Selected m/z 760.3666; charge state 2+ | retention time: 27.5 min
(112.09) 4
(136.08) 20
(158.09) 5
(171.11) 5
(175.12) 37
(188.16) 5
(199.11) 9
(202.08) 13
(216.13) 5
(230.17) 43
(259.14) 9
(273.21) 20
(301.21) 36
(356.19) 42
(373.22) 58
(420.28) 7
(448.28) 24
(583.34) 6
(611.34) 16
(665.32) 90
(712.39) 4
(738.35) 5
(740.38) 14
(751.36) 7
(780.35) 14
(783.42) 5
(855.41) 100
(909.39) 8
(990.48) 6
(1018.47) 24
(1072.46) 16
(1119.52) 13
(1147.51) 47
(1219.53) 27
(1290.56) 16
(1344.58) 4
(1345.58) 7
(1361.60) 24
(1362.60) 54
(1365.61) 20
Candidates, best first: {"(+229.16)-AFYEDYEPTR": "99%"}
Calculated monoisotopic mass: 1518.7194 Da
Error: -0.5 ppm
Matched intensity: 81%
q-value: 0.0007
Neutral mass: 1518.719 Da
Matched peaks:
(112.09) 4 [immonium R-NH3]
(136.08) 20 [immonium Y]
(158.09) 5 [y1-NH3]
(171.11) 5 [internal-PT-CO]
(175.12) 37 [y1]
(188.16) 5 [unknown]
(199.11) 9 [internal-PT]
(202.08) 13 [unknown]
(216.13) 5 [unknown]
(230.17) 43 [cleaved tag]
(259.14) 9 [y2-NH3]
(273.21) 20 [a1]
(301.21) 36 [b1]
(356.19) 42 [y3-NH3]
(373.22) 58 [y3]
(420.28) 7 [a2]
(448.28) 24 [b2]
(583.34) 6 [a3]
(611.34) 16 [b3]
(665.32) 90 [y5]
(712.39) 4 [a4]
(738.35) 5 [unknown]
(740.38) 14 [b4]
(751.36) 7 [precursor-H2O²⁺]
(780.35) 14 [y6]
(783.42) 5 [unknown]
(855.41) 100 [b5]
(909.39) 8 [y7]
(990.48) 6 [unknown]
(1018.47) 24 [b6]
(1072.46) 16 [y8]
(1119.52) 13 [a7]
(1147.51) 47 [b7]
(1219.53) 27 [y9]
(1290.56) 16 [unknown]
(1344.58) 4 [unknown]
(1345.58) 7 [unknown]
(1361.60) 24 [unknown]
(1362.60) 54 [unknown]
(1365.61) 20 [unknown]

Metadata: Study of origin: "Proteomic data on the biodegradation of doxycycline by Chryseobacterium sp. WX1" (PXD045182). Origin (species): Chryseobacterium sp. P567. Experimental condition: strain: WX1; material: cells; time: 24 h; medium: doxycycline degradation medium. Enzyme used for proteolysis: trypsin. How were the spectra acquired? On Orbitrap Exploris 480, using HCD.